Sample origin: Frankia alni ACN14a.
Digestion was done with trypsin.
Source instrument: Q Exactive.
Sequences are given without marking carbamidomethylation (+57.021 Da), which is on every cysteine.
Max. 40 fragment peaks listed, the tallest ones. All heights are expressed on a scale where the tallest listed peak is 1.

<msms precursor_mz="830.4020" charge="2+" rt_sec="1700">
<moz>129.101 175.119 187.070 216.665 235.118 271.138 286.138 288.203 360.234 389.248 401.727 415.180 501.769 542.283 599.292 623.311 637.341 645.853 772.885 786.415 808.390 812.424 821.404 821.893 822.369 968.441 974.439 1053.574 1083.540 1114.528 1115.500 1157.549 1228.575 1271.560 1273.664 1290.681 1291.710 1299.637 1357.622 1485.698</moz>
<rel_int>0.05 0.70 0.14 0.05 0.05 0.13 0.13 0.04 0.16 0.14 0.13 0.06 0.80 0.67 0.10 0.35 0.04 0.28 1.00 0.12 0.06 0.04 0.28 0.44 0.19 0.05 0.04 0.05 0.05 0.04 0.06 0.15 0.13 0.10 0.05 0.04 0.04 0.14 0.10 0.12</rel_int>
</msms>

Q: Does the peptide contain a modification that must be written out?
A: No modification to report.

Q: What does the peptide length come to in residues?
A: Peptide length = 16 residues.

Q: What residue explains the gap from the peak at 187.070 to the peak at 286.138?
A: A residue mass of 99.068, that of valine (V), matches the observed gap of 99.068.

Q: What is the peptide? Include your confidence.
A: DAVEAGDAERAGETLR (99%)

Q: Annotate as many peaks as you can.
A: 175.119 y1 | 187.070 b2 | 286.138 b3 | 288.203 y2 | 389.248 y3 | 415.180 b4 | 501.769 y9^2 | 623.311 y12^2 | 772.885 y15^2 | 821.404 parent-H2O^2 | 821.893 parent-NH3^2 | 1157.549 y11-NH3 | 1228.575 y12-NH3 | 1271.560 b13 | 1357.622 y13-NH3 | 1485.698 b15

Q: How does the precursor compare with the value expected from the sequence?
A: The expected m/z is 830.4003, making the error +2.1 ppm.

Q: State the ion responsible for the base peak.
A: At m/z 772.885 the ion is y15^2, which denotes the last 15 residues (AVEAGDAERAGETLR), charge 2+.

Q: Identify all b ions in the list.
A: b2, b3, b4, b13 and b15.